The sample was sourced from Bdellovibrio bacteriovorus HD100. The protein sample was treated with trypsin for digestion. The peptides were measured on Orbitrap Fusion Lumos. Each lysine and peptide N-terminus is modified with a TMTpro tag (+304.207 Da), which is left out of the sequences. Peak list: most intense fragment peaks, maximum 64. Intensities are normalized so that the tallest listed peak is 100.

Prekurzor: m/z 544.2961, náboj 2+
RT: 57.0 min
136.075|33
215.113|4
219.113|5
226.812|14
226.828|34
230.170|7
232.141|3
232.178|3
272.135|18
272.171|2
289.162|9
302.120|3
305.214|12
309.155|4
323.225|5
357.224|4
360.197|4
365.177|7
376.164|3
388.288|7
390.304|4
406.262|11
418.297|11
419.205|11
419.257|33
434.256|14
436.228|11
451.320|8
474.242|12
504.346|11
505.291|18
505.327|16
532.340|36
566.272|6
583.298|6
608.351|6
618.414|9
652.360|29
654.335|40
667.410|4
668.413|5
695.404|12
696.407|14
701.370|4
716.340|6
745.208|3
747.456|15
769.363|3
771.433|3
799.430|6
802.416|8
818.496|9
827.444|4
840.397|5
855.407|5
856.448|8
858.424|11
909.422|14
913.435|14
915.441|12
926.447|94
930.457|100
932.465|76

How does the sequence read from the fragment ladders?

At charge 2+, a precursor m/z of 544.2961 gives a neutral mass of 1086.578 Da.

y series | from C-terminus | start H2O + H+ (19.018):
y2 232.141: +213.123 = a gap, perhaps G + R, or N + V
y3 289.162: +57.021 = G
y4 436.228: +147.066 = F
y5 583.298: +147.070 = F
y6 654.335: +71.037 = A
Step from the last y ion to MH+: 433.25 = E with the terminal +304.21

b ladder as read from the N-terminus, with a proton (1.007) as the base:
b1 434.256: +433.249 = E with the terminal +304.21
b2 505.291: +71.035 = A
b3 652.360: +147.069 = F
b4 799.430: +147.070 = F
b5 856.448: +57.018 = G
The last b ion falls 213.13 short of MH+ minus water, which corresponds to a gap, perhaps G + R, or N + V

From these steps alone: EAFFG[213.123].

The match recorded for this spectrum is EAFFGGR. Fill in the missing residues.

Gap 213.123 -> GR (213.123)
Whole peptide: calculated 1086.578 Da, measured 1086.578.

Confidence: confident
Assigned peaks: 215.113 = y2-NH3; 232.141 = y2; 272.135 = y3-NH3; 289.162 = y3; 305.214 = cleaved tag; 406.262 = a1; 419.205 = y4-NH3; 434.256 = b1; 436.228 = y4; 505.291 = b2; 566.272 = y5-NH3; 583.298 = y5; 652.360 = b3; 654.335 = y6; 771.433 = a4; 799.430 = b4; 856.448 = b5
Likely co-fragmented peptide: NLYMTNINANR/3 at m/z 543.29, with 360.197 = y3; 474.242 = y4; 532.340 = b2; 695.404 = b3; 701.370 = y6; 802.416 = y7